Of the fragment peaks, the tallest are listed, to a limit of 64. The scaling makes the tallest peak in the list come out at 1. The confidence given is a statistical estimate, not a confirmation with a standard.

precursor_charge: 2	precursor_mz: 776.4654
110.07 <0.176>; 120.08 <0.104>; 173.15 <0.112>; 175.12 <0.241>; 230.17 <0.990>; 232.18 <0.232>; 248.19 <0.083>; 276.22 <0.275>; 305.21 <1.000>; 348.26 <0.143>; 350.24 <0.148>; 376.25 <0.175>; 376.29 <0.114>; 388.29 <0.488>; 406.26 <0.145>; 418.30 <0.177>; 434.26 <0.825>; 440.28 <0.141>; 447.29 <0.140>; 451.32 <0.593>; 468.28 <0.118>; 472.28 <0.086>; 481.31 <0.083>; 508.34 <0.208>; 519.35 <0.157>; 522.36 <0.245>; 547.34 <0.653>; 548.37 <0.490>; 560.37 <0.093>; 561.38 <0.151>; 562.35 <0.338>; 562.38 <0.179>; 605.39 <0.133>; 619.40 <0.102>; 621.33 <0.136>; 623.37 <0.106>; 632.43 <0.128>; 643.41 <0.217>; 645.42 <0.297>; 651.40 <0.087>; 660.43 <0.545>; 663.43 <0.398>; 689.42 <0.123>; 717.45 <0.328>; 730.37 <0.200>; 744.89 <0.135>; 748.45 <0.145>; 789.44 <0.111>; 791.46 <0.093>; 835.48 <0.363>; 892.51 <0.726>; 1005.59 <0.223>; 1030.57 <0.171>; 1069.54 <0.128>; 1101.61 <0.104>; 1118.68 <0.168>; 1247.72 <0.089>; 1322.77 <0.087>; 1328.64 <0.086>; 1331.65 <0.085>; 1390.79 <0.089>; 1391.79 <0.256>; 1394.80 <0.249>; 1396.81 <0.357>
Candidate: [TMTpro]-ELLGPSEAK[TMTpro]
Estimated probability: 99%
Elemental formula: C57[13C]14H120N12[15N]4O21 | Calculated monoisotopic mass: 1550.9165 Da | Mass error: -0.2 ppm | Bond coverage: 7 of 8 | Protein match: Kinesin-like protein KIF22 (Kif22, Q3V300) | Protein positions: 387-395 | Species: Mus musculus | Order not fixed by the main ion series: P5-S6
Matched peaks: {"305.21": "tag ion", "406.26": "a1", "434.26": "b1", "451.32": "y1", "519.35": "a2", "522.36": "y2", "547.34": "b2", "632.43": "a3", "651.40": "y3", "660.43": "b3", "717.45": "b4", "835.48": "y5", "892.51": "y6", "1005.59": "y7", "1030.57": "b7", "1101.61": "b8", "1118.68": "y8"}

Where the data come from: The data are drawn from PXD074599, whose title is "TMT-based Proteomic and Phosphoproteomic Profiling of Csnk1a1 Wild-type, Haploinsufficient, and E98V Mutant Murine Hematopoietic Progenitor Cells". The material is from Mus musculus. SDS lysis, PAC/SP3 Lys-C/trypsin digestion, TMTpro 16-plex labelling and pooling, Ti-IMAC phosphoenrichment, high-pH fractionation (46 proteome or 12 phospho fractions), Evosep One 60 SPD, Orbitrap Exploris 480 positive Top10 DDA with HCD. Experimental condition: material: hematopoietic progenitor cells; extract: total proteome; mixed genotypes: Csnk1a1 wild type, heterozygous floxed, haploinsufficient, E98V mutant; fraction: 28. The protease here was trypsin. Data were collected with HCD fragmentation on Orbitrap Exploris 480.